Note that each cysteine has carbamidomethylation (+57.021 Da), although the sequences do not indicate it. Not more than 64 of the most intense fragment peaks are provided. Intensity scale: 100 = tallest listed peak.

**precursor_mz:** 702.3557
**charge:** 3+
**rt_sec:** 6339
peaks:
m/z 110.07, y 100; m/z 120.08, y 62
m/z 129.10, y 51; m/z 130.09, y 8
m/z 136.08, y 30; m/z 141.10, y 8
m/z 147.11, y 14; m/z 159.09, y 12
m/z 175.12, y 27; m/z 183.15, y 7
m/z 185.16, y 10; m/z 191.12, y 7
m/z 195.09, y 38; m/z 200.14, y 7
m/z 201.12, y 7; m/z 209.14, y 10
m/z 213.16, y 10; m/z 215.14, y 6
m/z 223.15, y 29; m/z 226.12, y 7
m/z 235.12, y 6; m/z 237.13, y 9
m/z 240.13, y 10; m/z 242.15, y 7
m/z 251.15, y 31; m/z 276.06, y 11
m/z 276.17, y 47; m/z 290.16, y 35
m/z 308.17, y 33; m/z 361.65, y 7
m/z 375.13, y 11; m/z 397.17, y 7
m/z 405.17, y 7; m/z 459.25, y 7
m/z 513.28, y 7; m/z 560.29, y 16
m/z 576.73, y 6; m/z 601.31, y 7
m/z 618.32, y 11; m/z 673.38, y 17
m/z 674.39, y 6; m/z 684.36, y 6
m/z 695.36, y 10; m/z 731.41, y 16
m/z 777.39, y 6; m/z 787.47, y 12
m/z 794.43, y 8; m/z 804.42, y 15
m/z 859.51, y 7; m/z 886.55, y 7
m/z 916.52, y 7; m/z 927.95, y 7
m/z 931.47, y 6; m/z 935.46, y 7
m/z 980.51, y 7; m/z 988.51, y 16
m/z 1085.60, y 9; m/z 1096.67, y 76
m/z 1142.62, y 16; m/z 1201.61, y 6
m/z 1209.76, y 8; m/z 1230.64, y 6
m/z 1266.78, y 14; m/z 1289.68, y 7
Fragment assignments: 175.12: y1 +R, 276.17: y2 +T, 618.32: y5 +NID, 731.41: y6 +L, 1085.60: y9 +PEK, 1142.62: y10 +G, 1289.68: y11 +F, 927.95: y15++, 251.15: b2 +HL, 223.15: a2, 110.07: imm H, 120.08: imm F, 136.08: imm Y, 159.09: imm W
Hits:
1. HLWDYTFGPEKLNIDTR (99%)
Molecular formula: C97H141N25O28 | Calculated monoisotopic mass: 2104.0378 Da | Share of listed intensity explained: 39% | Precursor neutral mass: 2104.045 Da | Residues the ladder does not order: H1-L2, W3-T6, P9-K11, N13-D15
Probably mixed in: HGLPLVTLTLPSR [z=2] - 195.09: b2, 308.17: b3, 1096.67: y10, 1209.76: y11, 1266.78: y12

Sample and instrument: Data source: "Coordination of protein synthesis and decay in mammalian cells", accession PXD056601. Source species: Mus musculus. Proteolysis: trypsin. Instrument: Orbitrap Exploris 480 (fragmentation by HCD).